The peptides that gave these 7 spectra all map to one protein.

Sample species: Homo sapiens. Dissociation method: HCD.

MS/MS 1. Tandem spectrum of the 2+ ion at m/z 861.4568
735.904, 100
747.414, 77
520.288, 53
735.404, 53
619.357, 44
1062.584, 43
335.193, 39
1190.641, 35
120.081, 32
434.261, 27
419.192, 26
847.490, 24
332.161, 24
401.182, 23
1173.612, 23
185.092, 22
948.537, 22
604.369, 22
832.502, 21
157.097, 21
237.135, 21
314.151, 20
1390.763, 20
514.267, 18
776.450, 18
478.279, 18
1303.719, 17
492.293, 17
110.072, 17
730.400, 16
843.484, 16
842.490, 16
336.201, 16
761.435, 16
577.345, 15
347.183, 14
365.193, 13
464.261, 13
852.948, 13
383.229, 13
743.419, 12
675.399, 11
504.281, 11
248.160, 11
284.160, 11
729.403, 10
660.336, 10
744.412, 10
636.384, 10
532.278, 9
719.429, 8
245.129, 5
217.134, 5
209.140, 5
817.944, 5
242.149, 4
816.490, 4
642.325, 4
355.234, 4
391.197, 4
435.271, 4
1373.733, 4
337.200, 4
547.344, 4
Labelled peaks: {"y2": 248.160, "y3": 335.193, "y4": 434.261, "y5": 547.344, "y6": 604.369, "y7": 675.399, "y8": 776.450, "y9": 847.490, "y10": 948.537, "y11": 1062.584, "y12": 1190.641, "y13": 1303.719, "y14": 1390.763, "y16++": 817.944, "b2": 185.092, "b3": 332.161, "b4": 419.192, "b5": 532.278, "b6": 660.336, "y12-NH3": 1173.612, "y14-NH3": 1373.733, "b3-H2O": 314.151, "b4-H2O": 401.182, "b5-H2O": 514.267, "b6-H2O": 642.325, "a2": 157.097, "a4": 391.197, "a5": 504.281, "parent-NH3++": 852.948, "int PF-CO": 217.134, "int LQ": 242.149, "int PF": 245.129, "immonium F": 120.081}
Best match: SPFSLQNTATAGIVSTK
Est. probability: 99%

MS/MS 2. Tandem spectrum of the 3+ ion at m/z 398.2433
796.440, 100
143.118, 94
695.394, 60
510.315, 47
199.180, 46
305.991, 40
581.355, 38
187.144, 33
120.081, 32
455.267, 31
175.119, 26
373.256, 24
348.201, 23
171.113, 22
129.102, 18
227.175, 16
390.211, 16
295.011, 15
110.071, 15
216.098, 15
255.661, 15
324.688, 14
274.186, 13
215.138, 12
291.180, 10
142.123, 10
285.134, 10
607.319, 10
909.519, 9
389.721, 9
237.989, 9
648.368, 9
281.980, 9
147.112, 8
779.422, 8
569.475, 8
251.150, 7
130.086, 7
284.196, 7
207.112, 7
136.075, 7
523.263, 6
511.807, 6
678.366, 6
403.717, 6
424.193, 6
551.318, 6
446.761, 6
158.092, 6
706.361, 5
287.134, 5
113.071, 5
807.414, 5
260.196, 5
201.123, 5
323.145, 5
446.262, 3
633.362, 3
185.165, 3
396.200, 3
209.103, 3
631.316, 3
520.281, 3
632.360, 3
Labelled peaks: {"y1": 175.119, "y2": 274.186, "y3": 373.256, "y4": 510.315, "y4++": 255.661, "y5": 581.355, "y5++": 291.180, "y6": 695.394, "y6++": 348.201, "y7": 796.440, "y8": 909.519, "y8++": 455.267, "y9++": 511.807, "b2": 171.113, "b3": 284.196, "y1-NH3": 158.092, "y6-NH3": 678.366, "y7-NH3": 779.422, "y7-H2O++": 389.721, "y7-NH3++": 390.211, "y8-H2O++": 446.262, "a2": 143.118, "int IT-CO": 187.144, "int LI-CO": 199.180, "int AH": 209.103, "int IT": 215.138, "int TN": 216.098, "int LI": 227.175, "int TNA": 287.134, "int NAH": 323.145, "int TNAH": 424.193, "immonium H": 110.071}
Best match: GLIITNAHVVR
Est. probability: 99%

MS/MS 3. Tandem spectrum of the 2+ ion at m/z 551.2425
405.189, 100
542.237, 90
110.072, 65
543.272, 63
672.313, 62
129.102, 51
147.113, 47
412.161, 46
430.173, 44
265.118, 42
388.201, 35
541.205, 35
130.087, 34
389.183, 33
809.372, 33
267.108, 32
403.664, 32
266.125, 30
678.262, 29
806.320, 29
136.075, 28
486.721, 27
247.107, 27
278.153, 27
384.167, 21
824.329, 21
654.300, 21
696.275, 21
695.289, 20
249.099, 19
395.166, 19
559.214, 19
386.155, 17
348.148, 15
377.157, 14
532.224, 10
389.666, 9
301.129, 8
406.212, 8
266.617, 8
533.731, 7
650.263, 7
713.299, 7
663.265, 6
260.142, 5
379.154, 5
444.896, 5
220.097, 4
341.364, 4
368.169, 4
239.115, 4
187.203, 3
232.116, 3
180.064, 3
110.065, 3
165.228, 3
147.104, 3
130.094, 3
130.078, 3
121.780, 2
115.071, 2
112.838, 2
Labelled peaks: {"y1": 147.113, "y2": 278.153, "y3": 406.212, "y4": 543.272, "y5": 672.313, "y6": 809.372, "y6++": 405.189, "y7++": 486.721, "b3": 430.173, "b4": 559.214, "b5": 696.275, "b6": 824.329, "y1-H2O": 129.102, "y1-NH3": 130.087, "y2-H2O": 260.142, "y3-H2O": 388.201, "y3-NH3": 389.183, "y5-H2O": 654.300, "b3-H2O": 412.161, "b4-H2O": 541.205, "b5-H2O": 678.262, "b6-H2O": 806.320, "b6-H2O++": 403.664, "a2": 265.118, "parent-H2O++": 542.237, "int HE-CO": 239.115, "int HE-H2O": 249.099, "int HQ": 266.125, "int HE": 267.108, "int YH": 301.129, "int EHQ-H2O": 377.157, "int EHQ": 395.166, "int HEHQ": 532.224, "immonium H": 110.072, "immonium Y": 136.075}
Best match: EYHEHQMK
Est. probability: 99%

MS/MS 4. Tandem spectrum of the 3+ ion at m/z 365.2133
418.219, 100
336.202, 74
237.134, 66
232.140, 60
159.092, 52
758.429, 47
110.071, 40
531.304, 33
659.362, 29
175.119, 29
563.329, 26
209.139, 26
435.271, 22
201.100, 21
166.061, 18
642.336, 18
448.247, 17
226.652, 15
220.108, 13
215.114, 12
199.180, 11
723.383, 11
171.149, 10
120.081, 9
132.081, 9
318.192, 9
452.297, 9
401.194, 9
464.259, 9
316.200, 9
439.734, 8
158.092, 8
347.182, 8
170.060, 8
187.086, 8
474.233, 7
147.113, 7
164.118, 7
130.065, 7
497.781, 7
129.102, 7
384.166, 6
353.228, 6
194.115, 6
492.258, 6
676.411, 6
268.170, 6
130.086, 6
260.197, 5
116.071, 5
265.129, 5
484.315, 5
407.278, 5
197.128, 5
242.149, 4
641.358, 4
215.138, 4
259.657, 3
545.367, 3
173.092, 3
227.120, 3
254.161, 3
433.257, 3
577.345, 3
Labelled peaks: {"y1": 175.119, "y2": 232.140, "y3": 418.219, "y4": 531.304, "y5": 659.362, "y6": 758.429, "y7++": 448.247, "y8++": 497.781, "b3": 336.202, "b4": 435.271, "b5": 563.329, "b6": 676.411, "y1-NH3": 158.092, "y2-NH3": 215.114, "y3-NH3": 401.194, "y3-NH3++": 201.100, "y5-NH3": 642.336, "y7-NH3++": 439.734, "b3-H2O": 318.192, "a2": 171.149, "a4": 407.278, "int VH-CO": 209.139, "int VH": 237.134, "int QL": 242.149, "int VHVQ": 464.259, "immonium H": 110.071, "immonium W": 159.092}
Best match: VVHVQLWGR
Est. probability: 99%

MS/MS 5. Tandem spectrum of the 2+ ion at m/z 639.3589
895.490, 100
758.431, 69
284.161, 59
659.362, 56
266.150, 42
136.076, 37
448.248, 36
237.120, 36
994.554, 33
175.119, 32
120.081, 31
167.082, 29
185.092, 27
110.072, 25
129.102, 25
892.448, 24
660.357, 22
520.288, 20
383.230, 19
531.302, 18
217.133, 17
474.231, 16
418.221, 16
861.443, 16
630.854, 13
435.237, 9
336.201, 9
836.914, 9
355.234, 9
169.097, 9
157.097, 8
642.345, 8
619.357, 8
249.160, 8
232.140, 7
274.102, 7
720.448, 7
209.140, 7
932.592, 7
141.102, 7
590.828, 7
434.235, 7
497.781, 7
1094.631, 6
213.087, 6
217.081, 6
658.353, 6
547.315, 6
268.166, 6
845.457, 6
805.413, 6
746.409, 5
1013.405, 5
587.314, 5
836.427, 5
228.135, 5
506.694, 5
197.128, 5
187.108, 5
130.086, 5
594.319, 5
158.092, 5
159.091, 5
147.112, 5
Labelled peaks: {"y1": 175.119, "y2": 232.140, "y3": 418.221, "y4": 531.302, "y5": 659.362, "y6": 758.431, "y7": 895.490, "y7++": 448.248, "y8": 994.554, "y8++": 497.781, "y9++": 547.315, "y10++": 590.828, "b2": 185.092, "b3": 284.161, "b4": 383.230, "b5": 520.288, "b6": 619.357, "y1-NH3": 158.092, "b2-H2O": 167.082, "b3-H2O": 266.150, "a2": 157.097, "a4": 355.234, "int SV-H2O": 169.097, "int SV": 187.108, "int VQ": 228.135, "int VVH": 336.201, "immonium H": 110.072, "immonium W": 159.091}
Best match: PSVVHVQLWGR
Est. probability: 99%

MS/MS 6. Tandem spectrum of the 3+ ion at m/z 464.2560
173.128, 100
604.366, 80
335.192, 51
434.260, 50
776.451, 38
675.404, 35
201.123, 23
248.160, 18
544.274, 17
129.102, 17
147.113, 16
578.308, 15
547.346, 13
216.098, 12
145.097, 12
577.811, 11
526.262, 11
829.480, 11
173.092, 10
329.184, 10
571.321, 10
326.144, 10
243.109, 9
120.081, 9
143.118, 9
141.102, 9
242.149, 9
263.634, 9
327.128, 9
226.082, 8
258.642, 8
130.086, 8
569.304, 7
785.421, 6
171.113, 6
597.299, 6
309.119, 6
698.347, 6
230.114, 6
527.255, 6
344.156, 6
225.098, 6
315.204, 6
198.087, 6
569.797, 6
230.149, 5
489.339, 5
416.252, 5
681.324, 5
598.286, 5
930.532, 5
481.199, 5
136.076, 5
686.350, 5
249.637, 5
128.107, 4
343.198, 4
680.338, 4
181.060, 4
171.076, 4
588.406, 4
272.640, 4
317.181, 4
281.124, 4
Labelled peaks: {"y1": 147.113, "y2": 248.160, "y3": 335.192, "y4": 434.260, "y5": 547.346, "y6": 604.366, "y7": 675.404, "y8": 776.451, "b2": 201.123, "b3": 329.184, "b5": 544.274, "y1-H2O": 129.102, "y1-NH3": 130.086, "y2-H2O": 230.149, "y3-H2O": 317.181, "y4-H2O": 416.252, "y9-H2O": 829.480, "y10-H2O": 930.532, "b5-H2O": 526.262, "b6-H2O": 597.299, "b6-NH3": 598.286, "b7-H2O": 698.347, "a2": 173.128, "int GI-CO": 143.118, "int TA-CO": 145.097, "int GI": 171.113, "int TA": 173.092, "int NT-H2O": 198.087, "int NT": 216.098, "int TAG": 230.114, "int LQ": 242.149, "int QN": 243.109, "int QNT-H2O": 326.144, "int TAGI": 343.198, "int QNT": 344.156}
Best match: SLQNTATAGIVSTK
Est. probability: 99%

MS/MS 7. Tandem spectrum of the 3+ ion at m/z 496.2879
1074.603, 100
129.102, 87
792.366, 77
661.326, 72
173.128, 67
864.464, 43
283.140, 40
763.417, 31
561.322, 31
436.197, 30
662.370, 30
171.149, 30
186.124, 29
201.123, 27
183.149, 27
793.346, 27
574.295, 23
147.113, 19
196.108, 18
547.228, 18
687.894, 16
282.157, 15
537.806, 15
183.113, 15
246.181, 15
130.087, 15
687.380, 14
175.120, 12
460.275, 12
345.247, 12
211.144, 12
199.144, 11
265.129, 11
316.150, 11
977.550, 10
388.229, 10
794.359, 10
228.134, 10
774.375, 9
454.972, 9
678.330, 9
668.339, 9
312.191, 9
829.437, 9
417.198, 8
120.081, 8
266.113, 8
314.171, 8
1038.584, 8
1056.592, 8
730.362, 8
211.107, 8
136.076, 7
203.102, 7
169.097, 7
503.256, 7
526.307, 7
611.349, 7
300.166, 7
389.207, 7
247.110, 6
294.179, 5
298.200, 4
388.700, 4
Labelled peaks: {"y1": 147.113, "y2": 246.181, "y3": 345.247, "y3++": 173.128, "y4": 460.275, "y5": 561.322, "y6": 662.370, "y7": 763.417, "y8": 864.464, "y9": 977.550, "y10": 1074.603, "y10++": 537.806, "y13++": 687.380, "b2": 228.134, "y1-H2O": 129.102, "y1-NH3": 130.087, "y10-H2O": 1056.592, "b2-NH3": 211.107, "int PIT-H2O": 294.179, "int NGK": 300.166, "int PIT": 312.191, "int DVV": 314.171, "int TDV": 316.150, "int TTDV": 417.198}
Best match: INGKPITTTTDVVK
Est. probability: 99%

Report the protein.
Serine protease HTRA4 (HTRA4, P83105).

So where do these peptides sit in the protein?
PSVVHVQLWGR (179-189), VVHVQLWGR (181-189), GLIITNAHVVR (211-221), SPFSLQNTATAGIVSTK (282-298), SLQNTATAGIVSTK (285-298), EYHEHQMK (364-371), INGKPITTTTDVVK (435-448).

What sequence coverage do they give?
Of 476 residues, they cover 61 (13%).